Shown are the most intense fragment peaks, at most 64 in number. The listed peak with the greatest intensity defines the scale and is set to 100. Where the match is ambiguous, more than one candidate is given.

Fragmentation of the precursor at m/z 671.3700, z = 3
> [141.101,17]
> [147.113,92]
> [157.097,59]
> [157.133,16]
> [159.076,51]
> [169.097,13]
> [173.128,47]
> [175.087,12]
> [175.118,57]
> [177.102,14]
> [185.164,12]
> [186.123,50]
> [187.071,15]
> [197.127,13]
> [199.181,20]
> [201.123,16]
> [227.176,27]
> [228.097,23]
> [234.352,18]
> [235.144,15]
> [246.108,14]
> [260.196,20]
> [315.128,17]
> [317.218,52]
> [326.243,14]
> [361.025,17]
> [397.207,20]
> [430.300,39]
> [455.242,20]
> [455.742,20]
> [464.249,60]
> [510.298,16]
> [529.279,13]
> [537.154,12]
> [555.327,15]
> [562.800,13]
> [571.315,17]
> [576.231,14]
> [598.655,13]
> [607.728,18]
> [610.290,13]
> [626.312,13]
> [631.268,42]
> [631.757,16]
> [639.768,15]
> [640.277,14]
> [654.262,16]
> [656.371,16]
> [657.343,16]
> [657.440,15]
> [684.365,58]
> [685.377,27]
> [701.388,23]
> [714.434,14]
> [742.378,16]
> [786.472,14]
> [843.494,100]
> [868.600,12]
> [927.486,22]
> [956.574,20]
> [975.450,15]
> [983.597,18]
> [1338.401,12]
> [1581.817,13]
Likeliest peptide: [+43.0058]-LLREEKDELGEQVLGLK
Estimated confidence: confident, 99%
Alternatives: none in contention
Formula: C87H150N24O30
Monoisotopic mass: 2011.0950 Da
Error: -3.4 ppm
Explained intensity: 46%
Peak identities:
147.113 y1
157.097 b1
159.076 int GE-CO
187.071 int GE
260.196 y2
315.128 int GEQ
317.218 y3
430.300 y4
455.242 b7-H2O²⁺
455.742 b7-NH3²⁺
464.249 b7²⁺
555.327 b4
656.371 y12-NH3²⁺
657.440 y6
684.365 b5
742.378 b12²⁺
786.472 y7
843.494 y8
927.486 b7
956.574 y9

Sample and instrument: Derived from Homo sapiens. The sample: material: lung tissue; clinical group: lung squamous cell carcinoma tumor; method: label-free LC-MS/MS, Q Exactive, basic reversed-phase fractionation; fraction: bRPLC fraction 03. The proteins underwent trypsin digestion. Fragmentation was done with HCD.